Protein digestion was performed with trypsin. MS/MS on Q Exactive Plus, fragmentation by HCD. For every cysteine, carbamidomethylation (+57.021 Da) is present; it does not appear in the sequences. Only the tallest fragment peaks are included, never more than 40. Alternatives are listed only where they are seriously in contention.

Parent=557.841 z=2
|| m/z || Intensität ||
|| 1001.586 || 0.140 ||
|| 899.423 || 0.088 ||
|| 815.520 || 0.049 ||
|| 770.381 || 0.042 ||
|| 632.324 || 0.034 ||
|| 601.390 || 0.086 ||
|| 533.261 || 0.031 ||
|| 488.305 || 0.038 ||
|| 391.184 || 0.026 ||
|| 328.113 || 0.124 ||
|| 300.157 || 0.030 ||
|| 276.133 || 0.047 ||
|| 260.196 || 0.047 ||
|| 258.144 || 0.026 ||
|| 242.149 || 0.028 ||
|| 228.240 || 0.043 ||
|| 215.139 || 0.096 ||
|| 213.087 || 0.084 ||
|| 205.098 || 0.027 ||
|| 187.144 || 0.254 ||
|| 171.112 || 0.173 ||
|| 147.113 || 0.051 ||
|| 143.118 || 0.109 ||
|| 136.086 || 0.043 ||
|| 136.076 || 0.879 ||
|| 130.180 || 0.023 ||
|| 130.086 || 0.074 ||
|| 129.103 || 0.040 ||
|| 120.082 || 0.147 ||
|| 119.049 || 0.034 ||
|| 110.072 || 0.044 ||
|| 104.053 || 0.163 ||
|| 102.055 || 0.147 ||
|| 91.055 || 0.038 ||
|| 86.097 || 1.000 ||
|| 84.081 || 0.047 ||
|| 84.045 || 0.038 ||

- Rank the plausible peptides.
  LGETLLEVLK
Match confidence: 0.99

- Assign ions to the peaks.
  immonium E-H2O = 84.045, immonium K-NH3 = 84.081, immonium L/I = 86.097, immonium E = 102.055, y1-H2O = 129.103, y1-NH3 = 130.086, a2 = 143.118, y1 = 147.113, b2 = 171.112, internal-TL-CO = 187.144, internal-TL = 215.139, y2 = 260.196, b3 = 300.157, y4 = 488.305, y5 = 601.390, y7 = 815.520, y9 = 1001.586

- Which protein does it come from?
  Succinate--CoA ligase [ADP-forming] subunit alpha (sucD, A0A0H3C3C4), residues 284 to 293.

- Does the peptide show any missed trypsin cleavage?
  None.

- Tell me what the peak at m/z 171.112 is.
  m/z 171.112 is labelled b2, which refers to the first 2 residues (LG), charge 1+.

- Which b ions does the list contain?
  b2 and b3.